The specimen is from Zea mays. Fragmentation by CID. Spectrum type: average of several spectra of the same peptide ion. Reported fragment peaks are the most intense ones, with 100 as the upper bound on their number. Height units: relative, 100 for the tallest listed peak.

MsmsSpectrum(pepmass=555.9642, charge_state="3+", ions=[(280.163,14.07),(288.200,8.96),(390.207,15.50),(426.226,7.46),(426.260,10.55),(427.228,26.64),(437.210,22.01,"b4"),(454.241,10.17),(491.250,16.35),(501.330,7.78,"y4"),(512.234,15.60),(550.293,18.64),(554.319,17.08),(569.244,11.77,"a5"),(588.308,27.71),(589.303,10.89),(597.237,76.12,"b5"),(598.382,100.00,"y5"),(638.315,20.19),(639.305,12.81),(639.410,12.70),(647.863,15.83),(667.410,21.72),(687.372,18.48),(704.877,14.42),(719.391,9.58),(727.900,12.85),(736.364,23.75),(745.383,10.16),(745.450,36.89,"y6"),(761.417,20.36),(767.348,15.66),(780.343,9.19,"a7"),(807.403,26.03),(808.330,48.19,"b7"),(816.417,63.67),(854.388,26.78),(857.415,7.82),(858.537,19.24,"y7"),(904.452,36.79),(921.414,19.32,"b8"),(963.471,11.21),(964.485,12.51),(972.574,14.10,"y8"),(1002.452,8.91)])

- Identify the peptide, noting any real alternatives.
  HIGEC[+57.0215]PNLFPQILK, 99%

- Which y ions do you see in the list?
  y4, y5, y6, y7 and y8.